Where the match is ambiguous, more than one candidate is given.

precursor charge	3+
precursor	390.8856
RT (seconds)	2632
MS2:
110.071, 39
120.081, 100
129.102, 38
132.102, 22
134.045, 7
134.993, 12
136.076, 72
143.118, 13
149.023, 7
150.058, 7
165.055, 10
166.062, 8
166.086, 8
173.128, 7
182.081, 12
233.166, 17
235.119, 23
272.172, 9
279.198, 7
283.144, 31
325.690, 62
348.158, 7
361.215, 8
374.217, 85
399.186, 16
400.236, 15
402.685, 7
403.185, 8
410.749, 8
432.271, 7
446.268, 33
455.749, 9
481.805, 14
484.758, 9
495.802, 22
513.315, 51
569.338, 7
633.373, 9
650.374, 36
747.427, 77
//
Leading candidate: IFYPHLQPR (almost certain, 99%)
Elemental formula: C57H83N15O12 | Monoisotopic mass: 1169.6346 Da | Bond coverage: 5 of 8 | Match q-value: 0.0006 | From protein: Sorting nexin-24 (SNX24, Q9Y343) | Taxon: Homo sapiens | Order taken from the database: I1-F2, L6-Q7, P8-R9
Peak annotations:
Imm-H 110.07
Imm-F 120.08
Imm-Y 136.08
a2 233.17
internal PH 235.12
y2 272.17
y5 2+ 325.69
y6 2+ 374.22
y7 2+ 455.75
y4 513.32
y5 650.37
y6 747.43

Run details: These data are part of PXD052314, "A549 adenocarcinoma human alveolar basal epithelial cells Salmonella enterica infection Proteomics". The study covers Escherichia coli and Homo sapiens. Experimental condition: strain: A549; material: cells. Keep in mind that nobody digested this sample with a protease before measuring it. Acquired on Orbitrap Exploris 480 with HCD.